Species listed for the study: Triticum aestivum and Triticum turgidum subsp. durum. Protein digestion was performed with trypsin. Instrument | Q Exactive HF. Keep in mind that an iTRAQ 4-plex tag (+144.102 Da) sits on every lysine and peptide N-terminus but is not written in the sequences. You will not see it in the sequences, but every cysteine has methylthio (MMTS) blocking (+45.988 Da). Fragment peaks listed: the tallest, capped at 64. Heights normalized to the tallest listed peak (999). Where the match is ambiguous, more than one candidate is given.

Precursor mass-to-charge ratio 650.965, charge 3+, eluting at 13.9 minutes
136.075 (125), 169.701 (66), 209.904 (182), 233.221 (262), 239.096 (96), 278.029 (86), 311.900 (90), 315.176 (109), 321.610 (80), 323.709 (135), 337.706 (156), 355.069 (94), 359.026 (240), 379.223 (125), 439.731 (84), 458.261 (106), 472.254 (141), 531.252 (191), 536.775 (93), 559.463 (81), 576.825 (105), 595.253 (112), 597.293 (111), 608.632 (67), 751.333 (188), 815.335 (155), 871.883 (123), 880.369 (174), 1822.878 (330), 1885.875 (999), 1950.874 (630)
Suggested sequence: KEQM(+15.99)GEEGYSEM(+15.99)GR
Confidence: 0.90
Mods: oxidation on M4 and oxidation on M12
Formula: C73[13C]6H127N21[15N]2O30S2
Explained intensity: 37%
Backbone bonds with an ion: 5 of 13
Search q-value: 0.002
Measured neutral mass: 1949.873 Da
Residues whose order the peaks leave open: K1-Q3, M4-G5, S10-R14
Matched peaks:
595.25  y5
815.34  y7
337.71  b3²⁺
439.73  b5²⁺
597.29  b8²⁺
315.18  y3-CH4SO
531.25  y5-CH4SO
751.33  y7-CH4SO
880.37  b13-NH3²⁺
1950.87  precursor
136.08  immonium Y